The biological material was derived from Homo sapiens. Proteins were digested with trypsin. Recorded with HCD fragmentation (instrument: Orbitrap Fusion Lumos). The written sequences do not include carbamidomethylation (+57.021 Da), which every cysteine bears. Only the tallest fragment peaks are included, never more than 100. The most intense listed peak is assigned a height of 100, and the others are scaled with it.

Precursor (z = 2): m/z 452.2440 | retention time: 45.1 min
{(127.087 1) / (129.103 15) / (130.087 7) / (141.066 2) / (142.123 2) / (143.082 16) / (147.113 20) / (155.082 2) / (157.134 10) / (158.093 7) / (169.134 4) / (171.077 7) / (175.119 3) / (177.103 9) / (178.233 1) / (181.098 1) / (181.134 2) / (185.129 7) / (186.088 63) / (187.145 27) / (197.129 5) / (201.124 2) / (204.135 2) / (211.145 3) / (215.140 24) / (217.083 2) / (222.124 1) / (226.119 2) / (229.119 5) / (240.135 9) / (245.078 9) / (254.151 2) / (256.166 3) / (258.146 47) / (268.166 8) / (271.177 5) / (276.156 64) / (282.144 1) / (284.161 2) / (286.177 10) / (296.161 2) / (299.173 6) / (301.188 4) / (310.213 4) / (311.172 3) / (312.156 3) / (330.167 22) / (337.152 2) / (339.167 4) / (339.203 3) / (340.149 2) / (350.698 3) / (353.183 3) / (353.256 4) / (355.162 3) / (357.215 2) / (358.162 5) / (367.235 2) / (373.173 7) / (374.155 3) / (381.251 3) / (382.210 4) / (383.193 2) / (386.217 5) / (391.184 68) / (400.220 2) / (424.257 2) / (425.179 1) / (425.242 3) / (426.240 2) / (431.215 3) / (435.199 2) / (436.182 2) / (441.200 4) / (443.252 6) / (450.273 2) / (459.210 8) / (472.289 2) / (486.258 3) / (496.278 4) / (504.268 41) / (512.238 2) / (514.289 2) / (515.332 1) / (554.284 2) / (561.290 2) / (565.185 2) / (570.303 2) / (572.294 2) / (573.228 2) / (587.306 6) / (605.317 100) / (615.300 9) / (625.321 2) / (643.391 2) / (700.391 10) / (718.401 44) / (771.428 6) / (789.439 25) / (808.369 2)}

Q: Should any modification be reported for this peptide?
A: The answer is yes: carbamylation on the N-terminus.

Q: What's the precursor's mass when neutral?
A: 902.473 Da = 2 × (m/z − 1.00728).

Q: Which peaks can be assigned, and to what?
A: 129.103 [y1-H2O+], 130.087 [y1-NH3+], 147.113 [y1+], 157.134 [internal AL-CO], 158.093 [a2+], 185.129 [internal AL], 186.088 [b2+], 187.145 [internal LT-CO], 197.129 [internal LT-H2O], 201.124 [internal ID-CO], 215.140 [internal LT], 217.083 [internal DE-CO], 229.119 [internal ID], 245.078 [internal DE], 258.146 [y2-H2O+], 268.166 [internal ALT-H2O], 271.177 [a3+], 276.156 [y2+], 286.177 [internal ALT], 299.173 [b3+], 312.156 [internal TID-H2O], 330.167 [internal TID], 340.149 [internal IDE-H2O], 350.698 [y6-H2O++], 358.162 [internal IDE], 373.173 [y3-H2O+], 374.155 [y3-NH3+], 382.210 [b4-H2O+], 386.217 [y7-H2O++], 391.184 [y3+], 400.220 [b4+], 443.252 [internal LTID], 459.210 [internal TIDE], 486.258 [y4-H2O+], 504.268 [y4+], 587.306 [y5-H2O+], 605.317 [y5+], 700.391 [y6-H2O+], 718.401 [y6+], 771.428 [y7-H2O+], 789.439 [y7+]

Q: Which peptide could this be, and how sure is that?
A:
  (carb)-AALTIDEK, fairly confident, 90%